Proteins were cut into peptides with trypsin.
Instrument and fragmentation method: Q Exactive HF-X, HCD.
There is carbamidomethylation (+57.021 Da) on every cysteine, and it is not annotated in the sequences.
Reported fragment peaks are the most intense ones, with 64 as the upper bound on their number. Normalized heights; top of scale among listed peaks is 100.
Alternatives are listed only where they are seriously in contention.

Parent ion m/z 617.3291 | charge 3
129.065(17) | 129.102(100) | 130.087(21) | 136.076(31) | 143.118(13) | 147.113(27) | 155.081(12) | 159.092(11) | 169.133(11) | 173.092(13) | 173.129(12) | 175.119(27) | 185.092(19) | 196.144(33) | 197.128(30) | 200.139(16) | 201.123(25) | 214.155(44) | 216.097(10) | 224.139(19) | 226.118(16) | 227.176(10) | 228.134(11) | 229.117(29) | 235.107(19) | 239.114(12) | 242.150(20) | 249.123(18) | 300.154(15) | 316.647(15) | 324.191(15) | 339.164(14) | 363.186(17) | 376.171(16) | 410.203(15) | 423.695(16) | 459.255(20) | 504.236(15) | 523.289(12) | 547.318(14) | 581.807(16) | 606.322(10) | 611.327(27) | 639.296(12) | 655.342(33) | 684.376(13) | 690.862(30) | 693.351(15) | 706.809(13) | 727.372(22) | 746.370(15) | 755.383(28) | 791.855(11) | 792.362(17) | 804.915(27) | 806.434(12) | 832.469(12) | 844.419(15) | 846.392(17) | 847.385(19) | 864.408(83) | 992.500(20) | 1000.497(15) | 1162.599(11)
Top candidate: QIVEAFGIKPQFETDK (0.99)
Mods: none; Chemical formula: C85H132N20O26; Precursor mass error: +1.8 ppm; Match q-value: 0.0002; Order taken from the database: Q1-I2, G7-I8, P10-Q11, F12-E13, T14-D15
Explained peaks: 147.113 [y1], 363.186 [y3], 639.296 [y5], 864.408 [y7], 992.500 [y8], 1162.599 [y10], 581.807 [y10^2+], 655.342 [y11^2+], 690.862 [y12^2+], 755.383 [y13^2+], 804.915 [y14^2+], 242.150 [b2], 129.102 [y1-H2O], 130.087 [y1-NH3], 173.092 [y3-H2O^2+], 846.392 [y7-H2O], 847.385 [y7-NH3], 746.370 [y13-H2O^2+], 224.139 [b2-H2O], 324.191 [b3-NH3], 523.289 [b5-H2O], 727.372 [b7-H2O], 214.155 [a2], 611.327 [precursor-H2O^3+], 201.123 [int. VE-CO], 226.118 [int. PQ], 229.117 [int. VE], 300.154 [int. VEA]